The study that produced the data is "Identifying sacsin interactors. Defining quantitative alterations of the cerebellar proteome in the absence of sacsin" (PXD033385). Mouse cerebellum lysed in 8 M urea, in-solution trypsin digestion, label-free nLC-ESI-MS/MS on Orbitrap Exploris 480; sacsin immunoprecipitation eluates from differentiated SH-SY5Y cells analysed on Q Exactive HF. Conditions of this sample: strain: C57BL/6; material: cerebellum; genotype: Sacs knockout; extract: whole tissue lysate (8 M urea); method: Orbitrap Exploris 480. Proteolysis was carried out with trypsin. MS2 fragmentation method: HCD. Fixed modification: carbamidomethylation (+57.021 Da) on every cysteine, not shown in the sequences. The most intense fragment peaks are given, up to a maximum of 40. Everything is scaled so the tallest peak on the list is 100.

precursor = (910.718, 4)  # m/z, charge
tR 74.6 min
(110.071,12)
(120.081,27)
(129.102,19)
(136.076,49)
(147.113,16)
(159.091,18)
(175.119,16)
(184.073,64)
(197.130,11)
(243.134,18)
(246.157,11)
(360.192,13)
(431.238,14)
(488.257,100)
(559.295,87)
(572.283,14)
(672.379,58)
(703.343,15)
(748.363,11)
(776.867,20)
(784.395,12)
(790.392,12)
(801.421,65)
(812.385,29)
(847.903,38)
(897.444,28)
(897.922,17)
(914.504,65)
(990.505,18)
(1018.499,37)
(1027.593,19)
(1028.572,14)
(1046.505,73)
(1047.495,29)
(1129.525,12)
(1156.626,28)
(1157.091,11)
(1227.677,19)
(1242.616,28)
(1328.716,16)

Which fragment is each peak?
immonium Y at 136.076, y1 at 175.119, internal PV at 197.130, internal LE at 243.134, y2 at 246.157, internal PVY at 360.192, y4 at 431.238, y5 at 488.257, y6 at 559.295, b12²⁺ at 572.283, y7 at 672.379, b14²⁺ at 703.343, b15²⁺ at 776.867, y8-NH3 at 784.395, b7 at 790.392, y8 at 801.421, b16²⁺ at 812.385, b17²⁺ at 847.903, b18²⁺ at 897.444, y9 at 914.504, b20²⁺ at 1018.499, y10 at 1027.593, b11 at 1046.505, y11 at 1156.626, y12 at 1227.677, b13 at 1242.616, y13 at 1328.716

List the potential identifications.
GNYAERVGAGAPVYM[Oxidation]AAVLEYLTAEILELAGNAAR (high)

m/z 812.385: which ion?
That peak, m/z 812.385, is b16²⁺: the first 16 residues (GNYAERVGAGAPVYMA), charge 2+.

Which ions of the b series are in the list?
b7, b11, b12, b13, b14, b15, b16, b17, b18 and b20.

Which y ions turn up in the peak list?
y1, y2, y4, y5, y6, y7, y8, y9, y10, y11, y12 and y13.